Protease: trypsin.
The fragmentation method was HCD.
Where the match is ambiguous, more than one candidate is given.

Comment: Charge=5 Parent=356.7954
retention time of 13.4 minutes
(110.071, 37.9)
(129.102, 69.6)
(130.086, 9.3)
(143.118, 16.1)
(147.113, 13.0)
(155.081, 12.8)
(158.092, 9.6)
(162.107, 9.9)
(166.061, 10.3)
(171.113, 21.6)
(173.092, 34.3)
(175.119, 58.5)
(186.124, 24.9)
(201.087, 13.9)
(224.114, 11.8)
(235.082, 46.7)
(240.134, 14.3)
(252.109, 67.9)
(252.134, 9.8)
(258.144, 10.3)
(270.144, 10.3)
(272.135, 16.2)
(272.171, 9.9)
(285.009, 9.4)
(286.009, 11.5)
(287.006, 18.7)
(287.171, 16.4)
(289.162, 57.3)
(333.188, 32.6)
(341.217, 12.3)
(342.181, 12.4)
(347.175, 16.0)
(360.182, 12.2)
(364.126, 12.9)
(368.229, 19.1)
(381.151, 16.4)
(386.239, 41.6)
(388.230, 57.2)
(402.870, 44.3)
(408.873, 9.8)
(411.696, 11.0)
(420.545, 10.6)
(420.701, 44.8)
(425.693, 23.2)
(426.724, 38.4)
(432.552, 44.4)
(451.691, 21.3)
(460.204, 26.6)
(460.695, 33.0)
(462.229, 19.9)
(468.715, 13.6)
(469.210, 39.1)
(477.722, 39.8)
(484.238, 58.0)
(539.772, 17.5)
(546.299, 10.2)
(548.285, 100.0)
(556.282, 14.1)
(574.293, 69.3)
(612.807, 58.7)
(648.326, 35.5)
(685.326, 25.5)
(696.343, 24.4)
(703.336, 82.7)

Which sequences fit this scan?
- KGTVVAEKDRPHEGTR (99%)

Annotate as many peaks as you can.
y9++ = 548.29, y10++ = 612.81, y1 = 175.12, y8++ = 484.24, y11+++ = 432.55, b4 = 386.24, y7++ = 426.72, immonium H = 110.07, y11++ = 648.33, y3 = 333.19, b2 = 186.12, y6 = 696.34, y4 = 462.23, b4-H2O = 368.23, y9-NH3++ = 539.77, b3 = 287.17, int GTV-H2O = 240.13, int GTV = 258.14, b3-NH3 = 270.14, y10+++ = 408.87, y1-NH3 = 158.09

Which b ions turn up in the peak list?
b2, b3 and b4.

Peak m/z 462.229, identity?
It is y4 at m/z 462.229: the last 4 residues (EGTR), charge 1+.

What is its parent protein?
Coronin-1A (CORO1A, P31146), residues 207 to 222.

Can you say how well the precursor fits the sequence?
Compared with the calculated m/z (356.7950), the error amounts to +1.1 ppm.